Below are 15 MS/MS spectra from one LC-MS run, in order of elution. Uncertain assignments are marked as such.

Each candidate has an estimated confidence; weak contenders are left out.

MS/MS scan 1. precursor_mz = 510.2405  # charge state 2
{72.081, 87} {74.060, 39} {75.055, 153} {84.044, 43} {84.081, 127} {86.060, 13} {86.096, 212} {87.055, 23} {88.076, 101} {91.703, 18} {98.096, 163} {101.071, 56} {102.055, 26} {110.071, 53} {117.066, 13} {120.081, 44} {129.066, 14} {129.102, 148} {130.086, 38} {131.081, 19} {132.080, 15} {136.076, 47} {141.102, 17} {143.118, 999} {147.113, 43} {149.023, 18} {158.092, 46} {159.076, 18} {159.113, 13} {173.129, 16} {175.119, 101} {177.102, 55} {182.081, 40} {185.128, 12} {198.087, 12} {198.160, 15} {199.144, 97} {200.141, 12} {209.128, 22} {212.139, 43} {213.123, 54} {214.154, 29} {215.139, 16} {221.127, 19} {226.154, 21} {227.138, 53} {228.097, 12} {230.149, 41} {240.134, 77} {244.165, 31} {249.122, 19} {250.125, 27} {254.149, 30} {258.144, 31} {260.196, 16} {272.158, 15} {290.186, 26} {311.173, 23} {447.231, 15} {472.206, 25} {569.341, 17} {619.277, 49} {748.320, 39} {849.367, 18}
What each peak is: {"y1 +R": 175.119, "y3 +C[+57.0215]H": 472.206, "y4 +F": 619.277, "y5 +E": 748.320, "y6 +T": 849.367, "b2 +[+57.0215]-IT": 272.158, "y1-NH3": 158.092, "b2-H2O": 254.149, "a1": 143.118, "a2": 244.165, "imm T": 74.060, "imm E-H2O": 84.044, "imm L/I": 86.096, "imm E": 102.055, "imm H": 110.071, "imm F": 120.081}
Potential peptides: {"[+57.0215]-ITEFC[+57.0215]HR": "70%", "none of these": "30%"}

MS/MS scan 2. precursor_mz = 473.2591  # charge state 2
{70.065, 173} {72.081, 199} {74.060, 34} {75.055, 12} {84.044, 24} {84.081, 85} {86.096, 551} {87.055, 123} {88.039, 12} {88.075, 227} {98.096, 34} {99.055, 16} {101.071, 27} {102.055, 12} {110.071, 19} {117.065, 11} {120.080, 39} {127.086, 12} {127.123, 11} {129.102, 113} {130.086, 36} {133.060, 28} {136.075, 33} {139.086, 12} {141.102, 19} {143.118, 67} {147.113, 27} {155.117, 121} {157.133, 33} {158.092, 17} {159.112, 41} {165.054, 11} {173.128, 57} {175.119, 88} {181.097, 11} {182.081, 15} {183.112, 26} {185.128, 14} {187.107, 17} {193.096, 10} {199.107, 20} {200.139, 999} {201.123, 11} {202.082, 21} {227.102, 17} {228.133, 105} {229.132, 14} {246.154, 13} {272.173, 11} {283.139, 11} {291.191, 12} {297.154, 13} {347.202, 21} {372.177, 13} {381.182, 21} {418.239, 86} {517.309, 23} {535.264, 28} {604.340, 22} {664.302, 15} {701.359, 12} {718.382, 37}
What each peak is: {"y1 +R": 175.119, "y2 +A": 246.154, "y3 +T": 347.202, "y4 +A": 418.239, "y5 +V": 517.309, "y6 +S": 604.340, "y7 +N": 718.382, "b2 +[+57.0215]-GL": 228.133, "y1-NH3": 158.092, "y7-NH3": 701.359, "a1": 87.055, "a2": 200.139, "SV-CO internal": 159.112, "SV internal": 187.107, "NS internal": 202.082, "imm V": 72.081, "imm T": 74.060, "imm L/I": 86.096}
Potential peptides: {"[+57.0215]-GLNSVATAR": "70%", "none of these": "30%"}

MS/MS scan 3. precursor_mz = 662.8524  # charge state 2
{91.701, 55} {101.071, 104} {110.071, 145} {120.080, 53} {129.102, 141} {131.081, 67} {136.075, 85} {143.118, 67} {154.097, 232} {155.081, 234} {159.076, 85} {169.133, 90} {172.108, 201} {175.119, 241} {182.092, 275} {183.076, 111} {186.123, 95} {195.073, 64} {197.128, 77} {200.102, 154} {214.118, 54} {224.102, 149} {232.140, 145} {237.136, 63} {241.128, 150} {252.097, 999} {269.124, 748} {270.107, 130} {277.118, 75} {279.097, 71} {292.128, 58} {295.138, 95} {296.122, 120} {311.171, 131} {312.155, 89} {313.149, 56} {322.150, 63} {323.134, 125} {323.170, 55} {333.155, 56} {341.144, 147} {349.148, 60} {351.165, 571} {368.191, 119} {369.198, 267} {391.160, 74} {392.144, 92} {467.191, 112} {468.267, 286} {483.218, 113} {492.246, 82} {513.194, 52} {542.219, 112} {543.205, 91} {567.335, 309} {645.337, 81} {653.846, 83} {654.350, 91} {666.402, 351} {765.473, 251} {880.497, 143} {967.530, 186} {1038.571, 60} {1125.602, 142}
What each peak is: {"y1 +R": 175.119, "y2 +G": 232.140, "y3 +H": 369.198, "y4 +V": 468.267, "y5 +V": 567.335, "y6 +V": 666.402, "y7 +V": 765.473, "y8 +D": 880.497, "y9 +S": 967.530, "y10 +A": 1038.571, "y11 +S": 1125.602, "b2 +QA": 200.102, "b2-H2O": 182.092, "b2-NH3": 183.076, "b3-H2O": 269.124, "b3-NH3": 270.107, "b4-NH3": 341.144, "b6-H2O": 542.219, "b6-NH3": 543.205, "a1": 101.071, "a2": 172.108, "prec-H2O(2+)": 653.846, "AS-CO internal": 131.081, "AS internal": 159.076, "VH internal": 237.136, "imm H": 110.071, "prec-H2O(2+) isotope": 654.350}
Potential peptides: {"QASASDVVVVHGR": "99%"}
Calculated mass: 1323.6895 Da

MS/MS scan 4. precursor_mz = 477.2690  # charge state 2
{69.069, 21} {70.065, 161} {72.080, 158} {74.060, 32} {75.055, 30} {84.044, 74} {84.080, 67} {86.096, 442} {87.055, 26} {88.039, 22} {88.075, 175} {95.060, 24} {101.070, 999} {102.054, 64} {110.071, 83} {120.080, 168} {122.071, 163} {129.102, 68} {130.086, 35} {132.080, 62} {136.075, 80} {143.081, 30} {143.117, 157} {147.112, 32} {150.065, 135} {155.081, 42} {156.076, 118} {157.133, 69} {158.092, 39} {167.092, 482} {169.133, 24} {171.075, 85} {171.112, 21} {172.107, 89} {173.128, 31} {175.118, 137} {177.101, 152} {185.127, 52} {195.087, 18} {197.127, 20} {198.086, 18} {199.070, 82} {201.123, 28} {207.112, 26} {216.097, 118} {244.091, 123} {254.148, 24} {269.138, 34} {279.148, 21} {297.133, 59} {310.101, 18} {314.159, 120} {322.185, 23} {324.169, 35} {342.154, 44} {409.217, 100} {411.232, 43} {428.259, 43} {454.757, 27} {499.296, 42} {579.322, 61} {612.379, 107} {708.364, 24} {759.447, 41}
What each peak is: {"y1 +R": 175.118, "y4 +PGV": 428.259, "y5 +A": 499.296, "y6 +L": 612.379, "y7 +F": 759.447, "b1 +[+57.0215]-H": 195.087, "b2 +F": 342.154, "y1-NH3": 158.092, "y4-NH3": 411.232, "a1": 167.092, "a2": 314.159, "PGV internal": 254.148, "imm P": 70.065, "imm V": 72.080, "imm L/I": 86.096, "imm H": 110.071, "imm F": 120.080}
Potential peptides: {"[+57.0215]-HFLAPGVR": "65%", "H[+57.0215]FLAPGVR": "10%", "none of these": "25%"}

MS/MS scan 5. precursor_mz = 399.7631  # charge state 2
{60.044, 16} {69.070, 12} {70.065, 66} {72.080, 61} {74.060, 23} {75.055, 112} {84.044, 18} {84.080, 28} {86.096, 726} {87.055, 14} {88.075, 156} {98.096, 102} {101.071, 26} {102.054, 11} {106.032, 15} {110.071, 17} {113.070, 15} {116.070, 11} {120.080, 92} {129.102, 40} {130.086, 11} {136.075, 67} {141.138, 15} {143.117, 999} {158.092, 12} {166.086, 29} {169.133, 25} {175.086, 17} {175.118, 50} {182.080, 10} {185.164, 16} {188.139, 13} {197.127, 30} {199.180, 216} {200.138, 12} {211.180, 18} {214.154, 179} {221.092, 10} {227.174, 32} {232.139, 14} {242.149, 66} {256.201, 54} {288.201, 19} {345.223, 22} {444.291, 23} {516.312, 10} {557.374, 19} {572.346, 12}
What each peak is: no assignments
Potential peptides: no confident match

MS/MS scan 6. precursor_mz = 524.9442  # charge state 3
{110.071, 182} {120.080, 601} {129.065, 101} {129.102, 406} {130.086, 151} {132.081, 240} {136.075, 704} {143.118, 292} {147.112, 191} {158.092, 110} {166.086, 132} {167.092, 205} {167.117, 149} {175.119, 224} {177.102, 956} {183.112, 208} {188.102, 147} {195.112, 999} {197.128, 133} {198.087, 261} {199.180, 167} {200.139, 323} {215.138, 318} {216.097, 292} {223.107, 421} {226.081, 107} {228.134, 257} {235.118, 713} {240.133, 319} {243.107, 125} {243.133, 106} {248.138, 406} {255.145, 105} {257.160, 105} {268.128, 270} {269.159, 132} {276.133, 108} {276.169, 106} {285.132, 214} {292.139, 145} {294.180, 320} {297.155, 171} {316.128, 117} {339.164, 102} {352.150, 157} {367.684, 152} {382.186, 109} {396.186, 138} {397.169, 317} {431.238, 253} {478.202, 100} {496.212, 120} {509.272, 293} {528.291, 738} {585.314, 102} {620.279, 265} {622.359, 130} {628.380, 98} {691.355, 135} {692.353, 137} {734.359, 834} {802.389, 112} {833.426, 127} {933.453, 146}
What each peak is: {"y1 +K": 147.112, "y2 +F": 294.180, "y3 +H": 431.238, "y4 +P": 528.291, "y5 +Y": 691.355, "y7 +NQ": 933.453, "b2 +QV": 228.134, "y1-H2O": 129.102, "y1-NH3": 130.086, "y2-H2O": 276.169, "y6-NH3": 802.389, "b3-H2O": 396.186, "b3-NH3": 397.169, "b4-H2O": 509.272, "b5-H2O": 622.359, "a2": 200.139, "PHF internal": 382.186, "imm H": 110.071, "imm F": 120.080, "imm Y": 136.075}
Potential peptides: {"QVE[+57.0215]ILNQYPHFK": "70%", "none of these": "30%"}

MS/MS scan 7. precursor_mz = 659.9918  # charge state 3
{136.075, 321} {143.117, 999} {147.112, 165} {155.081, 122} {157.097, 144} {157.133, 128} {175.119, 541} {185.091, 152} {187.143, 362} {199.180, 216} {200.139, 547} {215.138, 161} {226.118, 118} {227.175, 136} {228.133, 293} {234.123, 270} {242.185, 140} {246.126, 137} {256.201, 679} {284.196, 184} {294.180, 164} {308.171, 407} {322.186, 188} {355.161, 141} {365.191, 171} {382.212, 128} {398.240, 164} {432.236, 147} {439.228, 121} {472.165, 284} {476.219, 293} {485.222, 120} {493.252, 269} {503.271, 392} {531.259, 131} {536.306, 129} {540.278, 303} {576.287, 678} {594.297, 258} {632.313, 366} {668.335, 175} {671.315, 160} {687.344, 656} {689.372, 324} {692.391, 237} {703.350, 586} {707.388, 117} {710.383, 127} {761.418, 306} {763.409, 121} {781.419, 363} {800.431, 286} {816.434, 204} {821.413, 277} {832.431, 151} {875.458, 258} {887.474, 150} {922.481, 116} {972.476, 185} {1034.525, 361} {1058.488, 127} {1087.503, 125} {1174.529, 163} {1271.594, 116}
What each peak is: {"y1 +R": 175.119, "y3 +YT": 439.228, "y4 +T": 540.278, "y5 +F": 687.344, "y6 +I": 800.431, "y8 +GD": 972.476, "y9 +D": 1087.503, "y10 +S": 1174.529, "y11 +P": 1271.594, "b2 +[+57.0215]-IH": 308.171, "b3 +G": 365.191, "b4 +Q": 493.252, "b5 +T": 594.297, "b6 +I": 707.388, "b4-NH3": 476.219, "b5-H2O": 576.287, "b6-H2O": 689.372, "a1": 143.117, "PSDGD internal": 472.165, "imm Y": 136.075}
Potential peptides: {"[+57.0215]-IHGQTIPSDGDIFTYTR": "70%", "IH[+57.0215]GQTIPSDGDIFTYTR": "5%", "none of these": "25%"}

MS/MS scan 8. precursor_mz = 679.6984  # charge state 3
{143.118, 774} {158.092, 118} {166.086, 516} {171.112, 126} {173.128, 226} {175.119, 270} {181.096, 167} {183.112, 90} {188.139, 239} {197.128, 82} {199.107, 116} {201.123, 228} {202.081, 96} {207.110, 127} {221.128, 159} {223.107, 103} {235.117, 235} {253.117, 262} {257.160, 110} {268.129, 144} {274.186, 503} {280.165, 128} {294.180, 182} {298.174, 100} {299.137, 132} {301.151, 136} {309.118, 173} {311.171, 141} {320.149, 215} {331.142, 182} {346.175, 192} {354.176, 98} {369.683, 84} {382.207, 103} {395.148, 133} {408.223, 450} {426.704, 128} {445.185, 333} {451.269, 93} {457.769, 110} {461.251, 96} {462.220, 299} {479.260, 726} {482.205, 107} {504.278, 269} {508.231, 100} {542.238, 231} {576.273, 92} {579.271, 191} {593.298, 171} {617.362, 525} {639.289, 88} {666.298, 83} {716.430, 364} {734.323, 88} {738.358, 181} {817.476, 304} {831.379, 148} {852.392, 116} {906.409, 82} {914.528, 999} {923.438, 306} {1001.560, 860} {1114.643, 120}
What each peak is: {"y1 +R": 175.119, "y2 +V": 274.186, "y4 +TE": 504.278, "y5 +I": 617.362, "y6 +V": 716.430, "y7 +T": 817.476, "y8 +P": 914.528, "y8(2+)": 457.769, "y9 +S": 1001.560, "y10 +I": 1114.643, "b1 +[+57.0215]-L": 171.112, "b2 +C[+57.0215]": 331.142, "b3 +N": 445.185, "b4 +P": 542.238, "b5 +P": 639.289, "b6 +V": 738.358, "b8 +NA": 923.438, "y1-NH3": 158.092, "y2-NH3": 257.160, "b8-NH3": 906.409, "a1": 143.118, "IS-CO internal": 173.128, "PT-H2O internal": 181.096, "IS-H2O internal": 183.112, "PV internal": 197.128, "PT internal": 199.107, "IS internal": 201.123, "ISP-H2O internal": 280.165, "PPV internal": 294.180, "ISP internal": 298.174, "PVN internal": 311.171, "PVNA internal": 382.207, "NPPV internal": 408.223, "PPVNA internal": 479.260}
Potential peptides: {"[+57.0215]-LC[+57.0215]NPPVNAISPTVITEVR": "85%", "none of these": "15%"}
Calculated mass: 2036.0725 Da

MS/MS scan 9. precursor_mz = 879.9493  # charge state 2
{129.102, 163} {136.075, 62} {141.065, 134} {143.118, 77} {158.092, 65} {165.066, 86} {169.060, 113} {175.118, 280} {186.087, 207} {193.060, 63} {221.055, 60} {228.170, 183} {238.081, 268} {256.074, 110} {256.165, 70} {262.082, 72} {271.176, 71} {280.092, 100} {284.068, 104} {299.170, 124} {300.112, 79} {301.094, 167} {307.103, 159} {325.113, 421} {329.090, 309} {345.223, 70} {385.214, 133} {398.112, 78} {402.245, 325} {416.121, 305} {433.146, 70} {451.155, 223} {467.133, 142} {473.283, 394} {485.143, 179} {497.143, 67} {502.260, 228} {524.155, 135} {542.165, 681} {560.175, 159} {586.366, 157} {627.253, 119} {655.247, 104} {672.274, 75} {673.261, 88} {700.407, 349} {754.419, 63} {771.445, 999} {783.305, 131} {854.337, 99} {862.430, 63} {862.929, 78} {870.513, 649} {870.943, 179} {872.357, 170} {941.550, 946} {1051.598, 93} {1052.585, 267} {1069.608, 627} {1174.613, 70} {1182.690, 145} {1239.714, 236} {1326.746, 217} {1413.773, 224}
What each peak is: {"y1 +R": 175.118, "y3 +GI": 345.223, "y4 +G": 402.245, "y5 +A": 473.283, "y6 +I": 586.366, "y7 +N": 700.407, "y8 +A": 771.445, "y9 +V": 870.513, "y10 +A": 941.550, "y11 +Q": 1069.608, "y12 +L": 1182.690, "y13 +G": 1239.714, "y14 +S": 1326.746, "y15 +S": 1413.773, "b1 +[+57.0215]-Q": 186.087, "b3 +C[+57.0215]S": 433.146, "y2-NH3": 271.176, "y4-NH3": 385.214, "y8-NH3": 754.419, "y11-NH3": 1052.585, "b2-NH3": 329.090, "b3-NH3": 416.121, "b5-NH3": 560.175, "b6-H2O": 672.274, "b6-NH3": 673.261, "b8-NH3": 872.357, "a1": 158.092, "prec-H2O(2+)": 870.943, "GLQ internal": 299.170}
Potential peptides: {"[+57.0215]-QC[+57.0215]SSGLQAVANIAGGIR": "40%", "none of these": "60%"}

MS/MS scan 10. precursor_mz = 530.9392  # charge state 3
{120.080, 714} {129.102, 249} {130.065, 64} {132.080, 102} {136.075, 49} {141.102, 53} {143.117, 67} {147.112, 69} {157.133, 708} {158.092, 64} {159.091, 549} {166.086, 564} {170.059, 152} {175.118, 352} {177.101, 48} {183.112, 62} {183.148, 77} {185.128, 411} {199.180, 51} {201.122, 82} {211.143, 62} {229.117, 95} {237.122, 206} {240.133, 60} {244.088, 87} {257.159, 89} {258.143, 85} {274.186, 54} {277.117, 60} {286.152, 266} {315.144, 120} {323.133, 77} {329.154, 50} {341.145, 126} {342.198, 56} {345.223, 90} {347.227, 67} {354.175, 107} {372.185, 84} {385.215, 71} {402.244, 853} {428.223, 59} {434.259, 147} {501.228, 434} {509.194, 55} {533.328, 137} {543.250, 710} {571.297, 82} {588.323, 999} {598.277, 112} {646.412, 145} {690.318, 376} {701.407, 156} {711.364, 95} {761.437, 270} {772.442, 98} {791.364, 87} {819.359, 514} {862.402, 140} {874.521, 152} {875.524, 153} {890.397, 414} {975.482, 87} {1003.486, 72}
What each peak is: {"y1 +R": 175.118, "y2 +V": 274.186, "y3 +A": 345.223, "y4 +G": 402.244, "y5 +W": 588.323, "y6 +I": 701.407, "y7 +A": 772.442, "b2 +[+57.0215]-RD": 329.154, "b3 +V": 428.223, "b4 +D": 543.250, "b5 +F": 690.318, "b6 +E": 819.359, "b7 +A": 890.397, "b8 +I": 1003.486, "y1-NH3": 158.092, "y2-NH3": 257.159, "y4-NH3": 385.215, "y5-NH3": 571.297, "y5-NH3(2+)": 286.152, "a6": 791.364, "a7": 862.402, "a8": 975.482, "AI-CO internal": 157.133, "AI internal": 185.128, "FE internal": 277.117, "WGA internal": 315.144, "imm F": 120.080, "imm W": 159.091}
Potential peptides: {"[+57.0215]-RDVDFEAIWGAVR": "70%", "none of these": "30%"}

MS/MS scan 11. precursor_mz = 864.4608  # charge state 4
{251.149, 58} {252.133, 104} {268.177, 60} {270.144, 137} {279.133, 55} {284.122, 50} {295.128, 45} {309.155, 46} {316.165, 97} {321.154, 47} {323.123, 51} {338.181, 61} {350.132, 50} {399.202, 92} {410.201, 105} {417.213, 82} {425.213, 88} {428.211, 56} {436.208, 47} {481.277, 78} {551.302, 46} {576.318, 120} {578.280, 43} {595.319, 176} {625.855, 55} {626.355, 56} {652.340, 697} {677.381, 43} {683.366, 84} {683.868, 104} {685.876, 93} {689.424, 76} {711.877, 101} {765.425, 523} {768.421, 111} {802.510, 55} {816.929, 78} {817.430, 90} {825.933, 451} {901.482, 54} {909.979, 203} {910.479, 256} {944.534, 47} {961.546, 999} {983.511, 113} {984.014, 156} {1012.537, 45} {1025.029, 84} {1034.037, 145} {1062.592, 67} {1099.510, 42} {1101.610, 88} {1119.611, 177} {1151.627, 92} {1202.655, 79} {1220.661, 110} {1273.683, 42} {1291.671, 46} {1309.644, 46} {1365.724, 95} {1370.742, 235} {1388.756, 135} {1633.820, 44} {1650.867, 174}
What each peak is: {"y2 +YR": 338.181, "y3 +S": 425.213, "y5 +GL": 595.319, "y6 +G": 652.340, "y7 +L": 765.425, "y9 +PV": 961.546, "y9(2+)": 481.277, "y10 +T": 1062.592, "y11 +G": 1119.611, "y12 +T": 1220.661, "y14 +PA": 1388.756, "b5": 689.424, "b6 +L": 802.510, "b9 +SFD": 1151.627, "b9(2+)": 576.318, "b10(2+) +V": 625.855, "b11 +D": 1365.724, "b11(2+)": 683.366, "b12(2+) +G": 711.877, "b13(2+) +L": 768.421, "b14 +D": 1650.867, "b14(2+)": 825.933, "b16(2+) +PA": 909.979, "b17(2+) +F": 983.511, "b18(2+) +T": 1034.037, "y2-NH3": 321.154, "y11-H2O": 1101.610, "y11-H2O(2+)": 551.302, "y12-H2O": 1202.655, "y13-H2O": 1273.683, "y14-H2O": 1370.742, "y14-H2O(2+)": 685.876, "b14-NH3": 1633.820, "b14-H2O(2+)": 816.929, "b18-H2O(2+)": 1025.029, "TPA-H2O internal": 252.133, "TPA internal": 270.144, "DPA internal": 284.122, "PAF internal": 316.165, "SFD internal": 350.132, "PAFT internal": 417.213, "PATGT internal": 428.211, "b10(2+) isotope": 626.355, "b11(2+) isotope": 683.868, "b14-H2O(2+) isotope": 817.430, "b16(2+) isotope": 910.479, "b17(2+) isotope": 984.014}
Potential peptides: {"KRPIH[+57.0215]LSFDVDGLDPAFTPATGTPVLGGLSYR": "50%", "[+57.0215]-KRPIHLSFDVDGLDPAFTPATGTPVLGGLSYR": "10%", "none of these": "40%"}

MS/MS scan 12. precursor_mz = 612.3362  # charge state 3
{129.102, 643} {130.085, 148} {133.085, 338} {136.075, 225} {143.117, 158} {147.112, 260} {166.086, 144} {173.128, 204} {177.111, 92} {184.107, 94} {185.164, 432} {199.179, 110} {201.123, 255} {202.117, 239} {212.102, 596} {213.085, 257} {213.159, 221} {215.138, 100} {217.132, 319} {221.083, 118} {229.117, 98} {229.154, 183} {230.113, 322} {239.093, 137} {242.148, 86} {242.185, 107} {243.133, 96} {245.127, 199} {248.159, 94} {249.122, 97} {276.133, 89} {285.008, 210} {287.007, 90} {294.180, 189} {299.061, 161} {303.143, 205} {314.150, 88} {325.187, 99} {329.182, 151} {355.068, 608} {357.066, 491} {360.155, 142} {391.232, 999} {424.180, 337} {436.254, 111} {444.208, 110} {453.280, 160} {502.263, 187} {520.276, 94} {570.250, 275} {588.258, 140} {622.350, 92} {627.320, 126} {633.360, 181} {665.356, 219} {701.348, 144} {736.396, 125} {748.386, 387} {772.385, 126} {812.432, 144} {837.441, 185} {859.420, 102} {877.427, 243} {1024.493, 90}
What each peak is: {"y1 +K": 147.112, "y2 +T": 248.159, "y5 +FQV": 622.350, "y6 +N": 736.396, "y7 +T": 837.441, "b2 +[+57.0215]-TA": 230.113, "b3 +V": 329.182, "b4 +D": 444.208, "b6 +SG": 588.258, "b7 +I": 701.348, "b8 +A": 772.385, "y1-H2O": 129.102, "y1-NH3": 130.085, "b2-H2O": 212.102, "b6-H2O": 570.250, "a2": 202.117, "GIA internal": 242.148}
Potential peptides: {"[+57.0215]-TAVDSGIALLTNFQVTK": "75%", "none of these": "25%"}

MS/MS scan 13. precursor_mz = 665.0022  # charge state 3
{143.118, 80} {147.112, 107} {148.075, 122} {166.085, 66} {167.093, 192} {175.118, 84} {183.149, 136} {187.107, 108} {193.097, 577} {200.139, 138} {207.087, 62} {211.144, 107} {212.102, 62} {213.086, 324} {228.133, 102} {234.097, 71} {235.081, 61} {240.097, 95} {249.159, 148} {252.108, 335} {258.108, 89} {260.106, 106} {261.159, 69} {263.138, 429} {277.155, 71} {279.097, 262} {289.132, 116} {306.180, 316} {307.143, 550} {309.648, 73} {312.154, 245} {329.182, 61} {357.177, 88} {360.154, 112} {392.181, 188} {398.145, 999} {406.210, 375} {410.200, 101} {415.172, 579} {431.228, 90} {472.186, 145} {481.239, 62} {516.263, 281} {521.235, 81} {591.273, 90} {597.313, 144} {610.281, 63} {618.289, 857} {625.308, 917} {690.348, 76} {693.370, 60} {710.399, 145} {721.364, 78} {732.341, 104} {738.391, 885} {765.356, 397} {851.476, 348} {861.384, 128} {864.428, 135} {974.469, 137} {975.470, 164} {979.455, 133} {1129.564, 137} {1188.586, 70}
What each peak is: {"y1 +K": 147.112, "y2 +C[+57.0215]": 307.143, "y3 +V": 406.210, "y4 +D": 521.235, "y5 +P": 618.289, "y5(2+)": 309.648, "y6 +F": 765.356, "y7 +V": 864.428, "y8 +D": 979.455, "b2 +[+57.0215]-HG": 252.108, "b3 +Y": 415.172, "b5 +PL": 625.308, "b6 +I": 738.391, "b7 +L": 851.476, "b9 +YD": 1129.564, "y2-H2O": 289.132, "b2-H2O": 234.097, "a1": 167.093, "a5": 597.313, "a6": 710.399, "PL-CO internal": 183.149, "PL internal": 211.144, "PD internal": 213.086, "LY-CO internal": 249.159, "VC[+57.0215] internal": 260.106, "LY internal": 277.155, "YD internal": 279.097, "PDV internal": 312.154, "FPD internal": 360.154, "LYD internal": 392.181, "GYPL internal": 431.228, "PDVC[+57.0215] internal": 472.186}
Potential peptides: {"[+57.0215]-HGYPLILYDVFPDVC[+57.0215]K": "65%", "H[+57.0215]GYPLILYDVFPDVC[+57.0215]K": "10%", "none of these": "25%"}

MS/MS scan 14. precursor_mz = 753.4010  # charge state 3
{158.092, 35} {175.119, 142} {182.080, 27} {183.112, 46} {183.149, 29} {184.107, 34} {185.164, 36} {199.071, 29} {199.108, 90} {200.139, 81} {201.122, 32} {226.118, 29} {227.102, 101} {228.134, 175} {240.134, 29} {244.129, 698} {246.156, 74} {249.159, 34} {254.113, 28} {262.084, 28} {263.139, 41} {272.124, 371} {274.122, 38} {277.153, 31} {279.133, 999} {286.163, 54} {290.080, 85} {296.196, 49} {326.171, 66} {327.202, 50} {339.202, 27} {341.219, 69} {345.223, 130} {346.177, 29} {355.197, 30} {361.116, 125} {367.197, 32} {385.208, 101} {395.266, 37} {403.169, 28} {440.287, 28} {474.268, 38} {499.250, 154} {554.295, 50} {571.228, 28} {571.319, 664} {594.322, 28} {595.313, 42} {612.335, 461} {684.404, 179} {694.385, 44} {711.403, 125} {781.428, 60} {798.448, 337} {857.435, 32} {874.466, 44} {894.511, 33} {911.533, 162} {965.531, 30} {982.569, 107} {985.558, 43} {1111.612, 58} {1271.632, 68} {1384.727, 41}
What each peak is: {"y1 +R": 175.119, "y2 +A": 246.156, "y3 +V": 345.223, "y4 +E": 474.268, "y5 +P": 571.319, "y5(2+)": 286.163, "y6 +L": 684.404, "y7 +N": 798.448, "y8 +L": 911.533, "y9 +A": 982.569, "y10 +E": 1111.612, "y11 +C[+57.0215]": 1271.632, "y12 +L": 1384.727, "b2 +[+57.0215]-DV": 272.124, "b3 +L": 385.208, "b4 +N": 499.250, "b5 +L": 612.335, "b6 +V": 711.403, "b7 +Y": 874.466, "y1-NH3": 158.092, "y5-NH3": 554.295, "y8-NH3": 894.511, "b2-H2O": 254.113, "b3-H2O": 367.197, "b5-H2O": 594.322, "b5-NH3": 595.313, "b7-NH3": 857.435, "a2": 244.129, "PE-CO internal": 199.108, "LN-CO internal": 200.139, "PE internal": 227.102, "LN internal": 228.134, "YL-CO internal": 249.159, "C[+57.0215]E-CO internal": 262.084, "VY internal": 263.139, "LC[+57.0215] internal": 274.122, "YL internal": 277.153, "C[+57.0215]E internal": 290.080, "PEV internal": 326.171, "VLN internal": 327.202, "LNL internal": 341.219, "C[+57.0215]EA internal": 361.116, "VLNL internal": 440.287}
Potential peptides: {"[+57.0215]-DVLNLVYLC[+57.0215]EALNLPEVAR": "65%", "D[+57.0215]VLNLVYLC[+57.0215]EALNLPEVAR": "5%", "none of these": "30%"}

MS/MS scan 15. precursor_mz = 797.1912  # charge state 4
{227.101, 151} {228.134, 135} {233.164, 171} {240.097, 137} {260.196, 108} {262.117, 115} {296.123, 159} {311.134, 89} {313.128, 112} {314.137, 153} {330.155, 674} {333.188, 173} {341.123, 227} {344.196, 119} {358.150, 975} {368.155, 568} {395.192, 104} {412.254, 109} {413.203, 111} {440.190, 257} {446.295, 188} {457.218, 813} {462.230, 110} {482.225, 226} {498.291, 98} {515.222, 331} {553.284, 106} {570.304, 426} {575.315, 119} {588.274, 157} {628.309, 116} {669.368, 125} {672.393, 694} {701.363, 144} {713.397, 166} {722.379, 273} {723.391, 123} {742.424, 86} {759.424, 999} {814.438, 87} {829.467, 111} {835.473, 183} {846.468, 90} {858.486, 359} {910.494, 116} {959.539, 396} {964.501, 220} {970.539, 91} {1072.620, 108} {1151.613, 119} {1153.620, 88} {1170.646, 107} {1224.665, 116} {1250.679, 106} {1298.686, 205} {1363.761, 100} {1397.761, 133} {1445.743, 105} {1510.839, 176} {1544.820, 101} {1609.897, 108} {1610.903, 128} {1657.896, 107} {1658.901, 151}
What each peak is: {"y2 +LK": 260.196, "y4 +SV": 446.295, "y6 +PE": 672.393, "y7 +S": 759.424, "y8 +V": 858.486, "y9 +T": 959.539, "y10 +L": 1072.620, "b2 +[+57.0215]-NW": 358.150, "b3 +V": 457.218, "b4 +L": 570.304, "b5 +V": 669.368, "b13(2+)": 846.468, "b15(2+) +AG": 910.494, "y22-NH3(2+)": 1250.679, "b2-NH3": 341.123, "b3-NH3": 440.190, "b11-H2O": 1397.761, "a2": 330.155, "PE internal": 227.101, "VSPE internal": 413.203}
Potential peptides: {"[+57.0215]-NWVLVEKARVYYIAGFFLTVSPESVLK": "70%", "none of these": "30%"}

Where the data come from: Sample conditions: genotype: wild type. Digestion enzyme: trypsin. Fragmentation method: HCD.